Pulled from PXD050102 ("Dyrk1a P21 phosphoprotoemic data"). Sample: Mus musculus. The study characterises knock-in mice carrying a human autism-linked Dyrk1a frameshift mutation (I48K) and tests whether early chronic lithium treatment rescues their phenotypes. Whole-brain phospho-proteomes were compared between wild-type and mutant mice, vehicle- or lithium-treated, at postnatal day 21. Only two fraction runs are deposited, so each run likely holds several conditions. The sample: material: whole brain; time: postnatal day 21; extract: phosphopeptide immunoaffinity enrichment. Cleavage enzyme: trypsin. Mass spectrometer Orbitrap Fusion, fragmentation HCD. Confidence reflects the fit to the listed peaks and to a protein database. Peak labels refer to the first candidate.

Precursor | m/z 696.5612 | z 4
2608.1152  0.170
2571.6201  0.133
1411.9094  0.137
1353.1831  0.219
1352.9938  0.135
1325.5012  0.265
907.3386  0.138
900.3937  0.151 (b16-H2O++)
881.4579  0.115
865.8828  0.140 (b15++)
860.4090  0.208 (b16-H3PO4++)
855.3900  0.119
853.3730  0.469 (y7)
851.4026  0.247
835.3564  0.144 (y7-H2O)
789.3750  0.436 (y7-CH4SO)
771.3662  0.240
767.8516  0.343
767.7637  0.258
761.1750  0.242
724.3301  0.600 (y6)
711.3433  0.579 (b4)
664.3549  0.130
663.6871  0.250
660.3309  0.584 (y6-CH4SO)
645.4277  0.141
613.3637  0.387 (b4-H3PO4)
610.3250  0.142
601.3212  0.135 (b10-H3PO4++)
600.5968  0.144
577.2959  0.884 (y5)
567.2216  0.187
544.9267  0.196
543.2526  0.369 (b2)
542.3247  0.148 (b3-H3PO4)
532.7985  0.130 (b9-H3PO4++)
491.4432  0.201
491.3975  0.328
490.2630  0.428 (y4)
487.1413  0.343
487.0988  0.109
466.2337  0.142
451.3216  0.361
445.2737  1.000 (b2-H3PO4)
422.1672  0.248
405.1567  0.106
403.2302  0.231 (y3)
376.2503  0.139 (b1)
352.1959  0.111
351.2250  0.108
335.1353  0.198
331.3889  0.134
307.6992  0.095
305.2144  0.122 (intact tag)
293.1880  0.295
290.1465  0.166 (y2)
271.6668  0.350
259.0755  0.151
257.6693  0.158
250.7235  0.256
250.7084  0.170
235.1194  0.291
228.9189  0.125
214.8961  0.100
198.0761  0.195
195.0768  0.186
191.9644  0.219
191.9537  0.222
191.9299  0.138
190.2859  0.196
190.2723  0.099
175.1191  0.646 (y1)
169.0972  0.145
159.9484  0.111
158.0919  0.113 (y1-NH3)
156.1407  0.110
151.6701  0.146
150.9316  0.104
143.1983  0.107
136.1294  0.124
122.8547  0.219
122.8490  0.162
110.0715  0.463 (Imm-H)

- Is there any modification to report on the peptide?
  Yes, namely a TMTpro tag on the N-terminus, phosphorylation on S2 and oxidation on M19.

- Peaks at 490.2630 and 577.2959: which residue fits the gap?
  The interval measures 87.0329 and matches serine (S), residue mass 87.0320.

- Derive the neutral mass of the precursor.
  Take the m/z, subtract 1.00728, multiply what remains by 4, and you get 2782.216 Da.

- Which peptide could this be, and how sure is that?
  (+304.21)-AS(+79.97)PALGSGHHDGSGDSLEM(+15.99)SSLDR
Match probability: 0.99

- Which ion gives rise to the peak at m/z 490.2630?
  The signal at m/z 490.2630 is annotated y4: the last 4 residues (SLDR), charge 1+.

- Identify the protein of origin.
  Mitochondrial import receptor subunit TOM70 (Tomm70, Q9CZW5), residues 93 to 116; number of other genes with the same peptide: 1.